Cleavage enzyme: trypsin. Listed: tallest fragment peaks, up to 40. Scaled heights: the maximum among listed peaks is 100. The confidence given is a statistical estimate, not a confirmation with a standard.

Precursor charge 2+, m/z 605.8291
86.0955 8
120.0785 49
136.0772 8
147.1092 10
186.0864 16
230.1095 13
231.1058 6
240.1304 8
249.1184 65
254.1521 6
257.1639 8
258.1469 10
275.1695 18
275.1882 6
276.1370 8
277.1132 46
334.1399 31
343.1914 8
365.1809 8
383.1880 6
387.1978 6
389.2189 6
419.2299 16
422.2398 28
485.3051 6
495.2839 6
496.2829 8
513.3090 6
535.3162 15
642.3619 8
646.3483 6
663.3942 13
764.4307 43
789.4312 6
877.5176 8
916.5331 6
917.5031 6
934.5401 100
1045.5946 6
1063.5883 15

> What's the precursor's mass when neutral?
1209.644 Da. Working: subtract the proton mass 1.00728 from the m/z, then multiply by 2.

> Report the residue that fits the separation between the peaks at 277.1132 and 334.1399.
That is a gap of 57.0267, so it matches glycine (G) (residue mass 57.0215).

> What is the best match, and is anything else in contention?
FEGLTQIFQK, probability 99%

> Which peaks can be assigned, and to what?
y2	275.1695
y3	422.2398
y4	535.3162
y5	663.3942
y6	764.4307
y7	877.5176
y8	934.5401
y9	1063.5883
b2	277.1132
b3	334.1399
y2-NH3	258.1469
y5-NH3	646.3483
y8-H2O	916.5331
y8-NH3	917.5031
a2	249.1184
internal-FQ	276.1370
internal-QIF	389.2189
imm(L/I)	86.0955
imm(F)	120.0785

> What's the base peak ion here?
The identity of the m/z 934.5401 peak is y8: the last 8 residues (GLTQIFQK), charge 1+.

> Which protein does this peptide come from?
Bacterial non-heme ferritin (ftnA, P52093, Helicobacter pylori), residues 80 to 89.

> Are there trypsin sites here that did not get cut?
None.

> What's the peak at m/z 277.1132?
That's b2 at m/z 277.1132, in other words the first 2 residues (FE), charge 1+.